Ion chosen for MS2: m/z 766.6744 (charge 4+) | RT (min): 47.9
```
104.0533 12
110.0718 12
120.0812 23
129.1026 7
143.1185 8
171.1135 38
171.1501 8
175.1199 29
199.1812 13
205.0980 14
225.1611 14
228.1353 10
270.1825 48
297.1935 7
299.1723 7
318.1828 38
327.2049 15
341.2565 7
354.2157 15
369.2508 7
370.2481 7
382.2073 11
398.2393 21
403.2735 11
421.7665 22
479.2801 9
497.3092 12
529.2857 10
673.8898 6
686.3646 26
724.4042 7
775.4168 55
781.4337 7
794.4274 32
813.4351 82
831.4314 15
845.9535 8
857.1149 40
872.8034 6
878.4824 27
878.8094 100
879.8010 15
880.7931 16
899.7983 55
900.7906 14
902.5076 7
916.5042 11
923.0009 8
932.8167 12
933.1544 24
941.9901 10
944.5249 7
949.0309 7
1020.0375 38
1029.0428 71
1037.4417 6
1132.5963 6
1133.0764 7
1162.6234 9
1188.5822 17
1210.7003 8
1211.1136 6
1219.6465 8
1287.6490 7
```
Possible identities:
1. FGLIPEFIGRIPVVTHVDELGEEDLIR, probability 90%
Modified residues: none; Monoisotopic mass: 3062.6441 Da; Error: +8.0 ppm; Matched intensity: 15%; Bonds covered: 7 of 26; Observed mass: 3062.668 Da
Peak labels:
Imm-H 110.0718
Imm-F 120.0812
y1 175.1199
b2 205.0980
b3 318.1828
y7 831.4314
y23+++ 878.4824
y10 1188.5822
y11 1287.6490

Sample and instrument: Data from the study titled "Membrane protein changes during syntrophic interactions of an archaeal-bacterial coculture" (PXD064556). Organisms in this study: Nitratidesulfovibrio vulgaris str. Hildenborough and Methanococcus maripaludis S2. Recorded for this sample: material: whole cells; medium: CCMA medium, anaerobic, 37 °C; time: stationary phase. For digestion, trypsin was used. For these measurements the instrument was Orbitrap Exploris 480 and fragmentation was done by HCD.